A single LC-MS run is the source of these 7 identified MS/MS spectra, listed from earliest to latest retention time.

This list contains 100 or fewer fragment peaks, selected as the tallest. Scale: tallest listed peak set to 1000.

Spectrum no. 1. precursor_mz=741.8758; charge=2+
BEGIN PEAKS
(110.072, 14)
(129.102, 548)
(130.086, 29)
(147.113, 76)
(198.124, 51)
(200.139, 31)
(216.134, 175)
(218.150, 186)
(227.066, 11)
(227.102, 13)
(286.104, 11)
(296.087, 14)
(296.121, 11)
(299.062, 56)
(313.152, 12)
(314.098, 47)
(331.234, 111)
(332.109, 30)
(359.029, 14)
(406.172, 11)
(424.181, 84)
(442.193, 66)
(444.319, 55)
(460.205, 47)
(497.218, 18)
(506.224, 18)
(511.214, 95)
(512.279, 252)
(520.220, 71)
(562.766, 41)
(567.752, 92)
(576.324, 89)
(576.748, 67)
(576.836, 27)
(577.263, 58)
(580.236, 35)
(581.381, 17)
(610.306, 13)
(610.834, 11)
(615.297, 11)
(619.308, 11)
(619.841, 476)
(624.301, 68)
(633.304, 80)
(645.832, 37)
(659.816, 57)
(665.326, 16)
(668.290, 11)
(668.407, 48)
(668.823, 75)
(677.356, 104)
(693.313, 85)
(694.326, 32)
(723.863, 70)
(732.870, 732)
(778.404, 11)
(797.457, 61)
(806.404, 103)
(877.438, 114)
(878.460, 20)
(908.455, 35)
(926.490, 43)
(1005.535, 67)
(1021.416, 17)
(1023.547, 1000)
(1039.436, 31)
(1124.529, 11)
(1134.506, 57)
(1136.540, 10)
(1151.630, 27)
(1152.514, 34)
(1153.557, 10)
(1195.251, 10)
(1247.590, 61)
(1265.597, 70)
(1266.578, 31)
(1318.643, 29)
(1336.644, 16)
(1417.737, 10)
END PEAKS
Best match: EN[+0.9840]SKPEESHLLAK (99%)
Ion assignments: 1023.547 = y9; 732.870 = parent-18(2+); 129.102 = y1-18; 619.841 = y11(2+); 512.279 = y9(2+); 218.150 = y2; 216.134 = int SK; 331.234 = y3; 677.356 = y12(2+); 511.214 = b9-18(2+); 567.752 = b10-18(2+); 576.324 = y10(2+); 633.304 = b11(2+); 147.113 = y1; 668.823 = b12(2+); 520.220 = b9(2+); 1265.597 = b11; 624.301 = b11-18(2+); 1005.535 = y9-18; 442.193 = b4-18; 1247.590 = b11-18; 797.457 = y7; 1134.506 = b10-18; 659.816 = b12-18(2+); 444.319 = y4; 198.124 = int SK-18; 668.407 = y6; 314.098 = b3-18; 460.205 = b4; 926.490 = y8; 580.236 = int PEESH; 1152.514 = b10; 200.139 = y2-18; 1039.436 = b9; 332.109 = b3; 130.086 = y1-17; 1318.643 = b12-18; 1151.630 = y10; 581.381 = y5; 1021.416 = b9-18; 1336.644 = b12; 110.072 = imm. H; 227.102 = int PE; 1124.529 = a10; 227.066 = b2-18; 610.834 = y11-18(2+); 668.290 = b6-18

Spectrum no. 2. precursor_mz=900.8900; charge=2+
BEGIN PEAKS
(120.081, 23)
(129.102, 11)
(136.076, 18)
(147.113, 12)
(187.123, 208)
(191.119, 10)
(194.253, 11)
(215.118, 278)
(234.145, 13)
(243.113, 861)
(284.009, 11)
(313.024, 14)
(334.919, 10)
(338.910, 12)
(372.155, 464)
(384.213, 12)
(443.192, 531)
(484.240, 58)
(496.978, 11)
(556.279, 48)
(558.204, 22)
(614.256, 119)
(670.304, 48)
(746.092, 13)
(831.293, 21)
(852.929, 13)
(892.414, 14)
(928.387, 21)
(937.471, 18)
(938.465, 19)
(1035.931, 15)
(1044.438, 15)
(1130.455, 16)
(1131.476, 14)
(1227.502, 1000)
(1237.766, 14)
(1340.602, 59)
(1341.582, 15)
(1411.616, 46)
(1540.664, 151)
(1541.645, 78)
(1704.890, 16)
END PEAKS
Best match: [+42.0106]-FAEALPSDEEGESYSK (90%)
Ion assignments: 1227.502 = y11; 243.113 = b2-18; 443.192 = b4-18; 372.155 = b3-18; 1540.664 = y14; 614.256 = y11(2+); 1340.602 = y12; 484.240 = y4; 670.304 = y6; 556.279 = b5-18; 1411.616 = y13; 120.081 = imm. F; 558.204 = int PSDEE; 928.387 = y8; 136.076 = imm. Y; 1130.455 = y10; 1131.476 = b10; 234.145 = y2; 147.113 = y1; 129.102 = y1-18

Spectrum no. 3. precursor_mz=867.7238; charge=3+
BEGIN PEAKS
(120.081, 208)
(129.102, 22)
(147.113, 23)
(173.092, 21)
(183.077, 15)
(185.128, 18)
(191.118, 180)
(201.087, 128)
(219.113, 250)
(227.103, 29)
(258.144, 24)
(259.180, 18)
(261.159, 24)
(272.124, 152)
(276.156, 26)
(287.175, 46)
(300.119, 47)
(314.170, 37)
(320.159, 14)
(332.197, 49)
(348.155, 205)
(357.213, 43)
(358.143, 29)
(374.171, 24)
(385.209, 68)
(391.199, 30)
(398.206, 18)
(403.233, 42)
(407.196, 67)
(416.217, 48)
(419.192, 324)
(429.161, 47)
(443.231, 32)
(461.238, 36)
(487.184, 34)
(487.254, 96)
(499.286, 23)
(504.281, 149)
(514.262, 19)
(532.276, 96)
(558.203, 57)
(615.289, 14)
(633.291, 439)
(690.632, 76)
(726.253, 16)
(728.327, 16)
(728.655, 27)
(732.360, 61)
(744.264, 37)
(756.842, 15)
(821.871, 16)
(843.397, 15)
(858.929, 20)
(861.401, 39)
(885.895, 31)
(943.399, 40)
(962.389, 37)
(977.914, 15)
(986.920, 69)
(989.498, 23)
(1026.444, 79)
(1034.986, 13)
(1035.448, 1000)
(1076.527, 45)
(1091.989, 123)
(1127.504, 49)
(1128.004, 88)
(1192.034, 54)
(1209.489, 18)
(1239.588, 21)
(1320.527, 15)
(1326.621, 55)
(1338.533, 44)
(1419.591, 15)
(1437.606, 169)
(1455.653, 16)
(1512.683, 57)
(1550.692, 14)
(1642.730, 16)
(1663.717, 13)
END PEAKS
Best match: FAEALPSDEEGESYSKEVPEMEK (99%)
Ion assignments: 1035.448 = y18(2+); 633.291 = y5; 419.192 = b4; 219.113 = b2; 120.081 = imm. F; 348.155 = b3; 191.118 = a2; 272.124 = int AEA; 504.281 = a5; 201.087 = int AE; 1091.989 = y19(2+); 532.276 = b5; 1128.004 = y20(2+)+i; 1026.444 = y18-18(2+); 986.920 = y17(2+); 385.209 = int AEAL; 407.196 = y3; 732.360 = y6; 1512.683 = y13; 558.203 = int PSDEE; 1326.621 = y11; 1192.034 = y21(2+); 1127.504 = y20(2+); 300.119 = int PSD; 429.161 = int PSDE; 1076.527 = y9; 357.213 = int KEV; 943.399 = y16(2+); 861.401 = y7; 314.170 = int EAL; 487.184 = int PEME; 885.895 = y15(2+); 391.199 = a4; 358.143 = int PEM; 227.103 = int PE; 276.156 = y2; 258.144 = y2-18; 147.113 = y1; 989.498 = y8; 129.102 = y1-18; 1239.588 = y10; 173.092 = int AE-28; 514.262 = b5-18; 185.128 = int AL; 1455.653 = y12; 756.842 = y13(2+); 183.077 = int AE-18; 977.914 = y17-18(2+); 843.397 = y7-18; 320.159 = a3

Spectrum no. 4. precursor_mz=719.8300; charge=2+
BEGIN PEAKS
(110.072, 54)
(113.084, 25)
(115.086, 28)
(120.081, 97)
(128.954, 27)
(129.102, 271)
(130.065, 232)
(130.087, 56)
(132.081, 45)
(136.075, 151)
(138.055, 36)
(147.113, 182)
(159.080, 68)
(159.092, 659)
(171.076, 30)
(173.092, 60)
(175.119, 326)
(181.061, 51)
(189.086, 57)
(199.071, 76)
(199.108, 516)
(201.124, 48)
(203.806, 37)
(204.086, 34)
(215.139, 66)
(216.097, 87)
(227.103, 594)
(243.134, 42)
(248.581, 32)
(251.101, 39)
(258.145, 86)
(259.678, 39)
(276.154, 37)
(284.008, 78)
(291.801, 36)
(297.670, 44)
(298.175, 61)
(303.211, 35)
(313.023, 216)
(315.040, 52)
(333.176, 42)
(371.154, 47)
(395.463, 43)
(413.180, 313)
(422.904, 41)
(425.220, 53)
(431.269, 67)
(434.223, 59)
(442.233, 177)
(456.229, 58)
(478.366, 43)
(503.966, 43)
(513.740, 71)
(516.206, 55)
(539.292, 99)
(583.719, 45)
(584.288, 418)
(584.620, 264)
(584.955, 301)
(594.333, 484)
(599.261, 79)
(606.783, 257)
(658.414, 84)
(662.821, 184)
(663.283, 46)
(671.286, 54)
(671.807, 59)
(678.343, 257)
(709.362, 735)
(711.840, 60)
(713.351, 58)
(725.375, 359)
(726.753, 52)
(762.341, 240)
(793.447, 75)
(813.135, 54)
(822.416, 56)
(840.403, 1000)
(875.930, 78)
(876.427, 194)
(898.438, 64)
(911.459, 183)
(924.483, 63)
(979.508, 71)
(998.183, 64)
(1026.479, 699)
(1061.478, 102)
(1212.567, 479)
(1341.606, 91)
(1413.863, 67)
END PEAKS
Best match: PEWWMDYQKR (99%)
Ion assignments: 840.403 = y6; 709.362 = y5; 1026.479 = y7; 159.092 = imm. W; 227.103 = b2; 199.108 = a2; 594.333 = y4; 1212.567 = y8; 175.119 = y1; 413.180 = b3; 606.783 = y8(2+); 136.075 = imm. Y; 1341.606 = y9; 599.261 = b4; 513.740 = y7(2+); 431.269 = y3; 303.211 = y2

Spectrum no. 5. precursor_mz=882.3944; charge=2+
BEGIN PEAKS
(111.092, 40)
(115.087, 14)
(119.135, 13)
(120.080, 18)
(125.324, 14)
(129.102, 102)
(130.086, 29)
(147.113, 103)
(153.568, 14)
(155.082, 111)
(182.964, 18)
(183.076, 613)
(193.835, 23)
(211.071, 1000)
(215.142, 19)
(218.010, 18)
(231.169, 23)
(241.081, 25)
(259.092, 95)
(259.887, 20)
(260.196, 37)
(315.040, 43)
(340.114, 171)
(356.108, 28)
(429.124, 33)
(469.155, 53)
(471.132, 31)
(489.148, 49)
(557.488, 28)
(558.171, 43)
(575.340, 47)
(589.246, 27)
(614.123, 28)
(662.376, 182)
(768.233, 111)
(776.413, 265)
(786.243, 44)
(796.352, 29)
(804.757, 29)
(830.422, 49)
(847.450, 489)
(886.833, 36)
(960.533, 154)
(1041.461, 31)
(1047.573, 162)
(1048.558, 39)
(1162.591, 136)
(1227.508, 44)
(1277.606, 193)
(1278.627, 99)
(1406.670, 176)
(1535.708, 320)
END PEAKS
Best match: [+42.0106]-DAEEDDSLANSSDLLK (99%)
Ion assignments: 211.071 = b2-18; 847.450 = y8; 1535.708 = y14; 776.413 = y7; 1277.606 = y12; 662.376 = y6; 1406.670 = y13; 340.114 = b3-18; 1047.573 = y10; 960.533 = y9; 1162.591 = y11; 147.113 = y1; 129.102 = y1-18; 259.092 = int EE; 469.155 = b4-18; 489.148 = int EEDD; 830.422 = y8-17; 575.340 = y5; 786.243 = b7-18; 260.196 = y2; 130.086 = y1-17; 241.081 = int EE-18

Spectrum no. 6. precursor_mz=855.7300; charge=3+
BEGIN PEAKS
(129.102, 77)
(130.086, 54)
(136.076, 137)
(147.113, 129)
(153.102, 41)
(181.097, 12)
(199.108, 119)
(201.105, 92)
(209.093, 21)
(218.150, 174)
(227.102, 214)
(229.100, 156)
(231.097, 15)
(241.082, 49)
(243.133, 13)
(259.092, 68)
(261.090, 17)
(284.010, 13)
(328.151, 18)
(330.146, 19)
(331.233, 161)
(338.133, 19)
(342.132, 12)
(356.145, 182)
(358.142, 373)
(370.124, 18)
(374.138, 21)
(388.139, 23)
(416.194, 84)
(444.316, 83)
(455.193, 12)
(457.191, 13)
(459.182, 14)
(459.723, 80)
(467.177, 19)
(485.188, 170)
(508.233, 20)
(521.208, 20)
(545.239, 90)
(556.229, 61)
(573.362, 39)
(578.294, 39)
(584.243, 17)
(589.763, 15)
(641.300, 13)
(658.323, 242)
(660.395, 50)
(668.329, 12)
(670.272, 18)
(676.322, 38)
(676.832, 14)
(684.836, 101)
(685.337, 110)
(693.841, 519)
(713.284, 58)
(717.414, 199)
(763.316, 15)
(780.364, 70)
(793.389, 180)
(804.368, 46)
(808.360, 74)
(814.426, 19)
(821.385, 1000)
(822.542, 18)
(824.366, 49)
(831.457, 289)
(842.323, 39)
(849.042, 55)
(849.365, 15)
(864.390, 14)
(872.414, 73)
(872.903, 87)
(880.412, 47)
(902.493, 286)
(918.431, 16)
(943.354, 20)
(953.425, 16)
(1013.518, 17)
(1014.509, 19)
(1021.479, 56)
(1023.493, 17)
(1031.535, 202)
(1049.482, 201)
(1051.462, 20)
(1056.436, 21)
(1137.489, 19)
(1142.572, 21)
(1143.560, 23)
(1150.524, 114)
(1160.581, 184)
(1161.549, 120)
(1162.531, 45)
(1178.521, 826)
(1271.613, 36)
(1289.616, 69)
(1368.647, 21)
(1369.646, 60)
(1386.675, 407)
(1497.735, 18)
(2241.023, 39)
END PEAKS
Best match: [+42.0106]-KMDELYPMEPEEEANGSEILAK (98%)
Ion assignments: 693.841 = y13(2+); 1386.675 = y13; 358.142 = int PME; 831.457 = y8; 902.493 = y9; 1031.535 = y10; 717.414 = y7; 1160.581 = y11; 356.145 = int EPE; 218.150 = y2; 485.188 = int EPEE; 331.233 = y3; 136.076 = imm. Y; 147.113 = y1; 685.337 = y13-18(2+)+i; 684.836 = y13-18(2+); 444.316 = y4; 129.102 = y1-18; 872.414 = y16(2+); 1289.616 = y12; 1369.646 = y13-17; 713.284 = int PMEPEE; 130.086 = y1-17; 660.395 = y6; 804.368 = b6-18; 573.362 = y5; 1271.613 = y12-18; 1143.560 = y11-17; 1142.572 = y11-18; 209.093 = b3(2+); 521.208 = int YPME; 338.133 = int EPE-18; 814.426 = y8-17; 1014.509 = y10-17; 670.272 = int PEEEAN; 1013.518 = y10-18; 641.300 = b5-18; 455.193 = int PMEP

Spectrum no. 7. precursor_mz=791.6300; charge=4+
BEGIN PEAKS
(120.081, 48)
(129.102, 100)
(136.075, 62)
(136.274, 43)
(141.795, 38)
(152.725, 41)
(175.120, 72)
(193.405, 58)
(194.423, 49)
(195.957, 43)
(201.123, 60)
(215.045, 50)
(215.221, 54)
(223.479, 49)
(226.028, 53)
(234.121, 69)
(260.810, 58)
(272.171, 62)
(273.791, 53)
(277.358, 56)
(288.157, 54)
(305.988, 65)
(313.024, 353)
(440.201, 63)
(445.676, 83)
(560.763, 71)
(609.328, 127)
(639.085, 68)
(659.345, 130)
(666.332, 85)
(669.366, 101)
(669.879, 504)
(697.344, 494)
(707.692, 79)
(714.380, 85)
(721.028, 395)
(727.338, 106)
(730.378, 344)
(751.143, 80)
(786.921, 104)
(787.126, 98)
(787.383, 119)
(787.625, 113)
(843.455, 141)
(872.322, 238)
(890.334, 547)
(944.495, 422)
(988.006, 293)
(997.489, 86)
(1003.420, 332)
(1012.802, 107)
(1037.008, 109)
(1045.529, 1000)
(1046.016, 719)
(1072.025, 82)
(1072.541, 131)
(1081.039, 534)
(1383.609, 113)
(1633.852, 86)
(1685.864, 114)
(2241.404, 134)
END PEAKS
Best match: KDAEEDDSLAN[+0.9840]SSDLLKELLETGDNRER (90%)
Ion assignments: 1045.529 = y18(2+); 890.334 = b8; 1081.039 = y19(2+); 697.344 = y18(3+); 944.495 = y16(2+); 721.028 = y19(3+); 730.378 = y12(2+); 1003.420 = b9; 988.006 = y17(2+); 872.322 = b8-18; 843.455 = y14(2+); 1072.541 = y19-17(2+); 787.383 = parent-17(4+); 1037.008 = y18-17(2+); 786.921 = y13(2+); 787.126 = parent-18(4+); 666.332 = y11(2+); 445.676 = b8(2+); 1072.025 = y19-18(2+); 175.120 = y1; 201.123 = int SL

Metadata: The biological source of the sample is Homo sapiens. Enzymatic digestion was performed using trypsin. Acquired with HCD fragmentation.